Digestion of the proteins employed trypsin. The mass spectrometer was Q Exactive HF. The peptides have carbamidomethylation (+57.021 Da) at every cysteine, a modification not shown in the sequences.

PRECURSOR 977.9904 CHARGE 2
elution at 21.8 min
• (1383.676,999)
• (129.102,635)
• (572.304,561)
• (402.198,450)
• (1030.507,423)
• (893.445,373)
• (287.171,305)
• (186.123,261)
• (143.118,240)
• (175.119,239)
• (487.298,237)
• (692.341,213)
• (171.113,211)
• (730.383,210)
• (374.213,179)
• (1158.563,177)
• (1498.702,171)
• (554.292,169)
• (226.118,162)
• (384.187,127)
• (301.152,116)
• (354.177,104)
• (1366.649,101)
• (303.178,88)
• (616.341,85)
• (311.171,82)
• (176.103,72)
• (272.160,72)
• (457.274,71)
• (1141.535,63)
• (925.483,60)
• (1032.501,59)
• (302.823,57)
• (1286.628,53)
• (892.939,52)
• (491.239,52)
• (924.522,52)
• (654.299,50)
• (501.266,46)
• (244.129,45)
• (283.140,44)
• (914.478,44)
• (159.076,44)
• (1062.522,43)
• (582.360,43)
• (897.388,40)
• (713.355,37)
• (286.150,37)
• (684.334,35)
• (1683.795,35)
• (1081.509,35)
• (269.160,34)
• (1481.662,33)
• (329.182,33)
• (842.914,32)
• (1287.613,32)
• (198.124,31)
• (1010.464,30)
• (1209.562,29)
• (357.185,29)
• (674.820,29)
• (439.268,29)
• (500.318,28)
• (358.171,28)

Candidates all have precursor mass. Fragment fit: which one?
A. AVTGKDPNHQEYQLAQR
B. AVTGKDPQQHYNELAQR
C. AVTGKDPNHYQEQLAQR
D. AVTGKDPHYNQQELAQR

B; AVTGKDPQQHYNELAQR.

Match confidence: almost certain
Labelled peaks:
175.119: y1 +R
303.178: y2 +Q
374.213: y3 +A
487.298: y4 +L
616.341: y5 +E
730.383: y6 +N
893.445: y7 +Y
1030.507: y8 +H
1158.563: y9 +Q
1286.628: y10 +Q
1383.676: y11 +P
692.341: y11(2+)
1498.702: y12 +D
892.939: y15(2+) +TGK
171.113: b2 +AV
272.160: b3 +T
329.182: b4 +G
457.274: b5 +K
572.304: b6 +D
1062.522: b10
286.150: y2-NH3
357.185: y3-NH3
713.355: y6-NH3
1141.535: y9-NH3
1366.649: y11-NH3
1481.662: y12-NH3
311.171: b4-H2O
439.268: b5-H2O
554.292: b6-H2O
143.118: a2
159.076: int(TG)
186.123: int(GK)
198.124: int(PQ-CO)
226.118: int(PQ)
244.129: int(KD)
269.160: int(TGK-H2O)
287.171: int(TGK)
301.152: int(GKD)
354.177: int(PQQ)
402.198: int(TGKD)
491.239: int(PQQH)
654.299: int(PQQHY)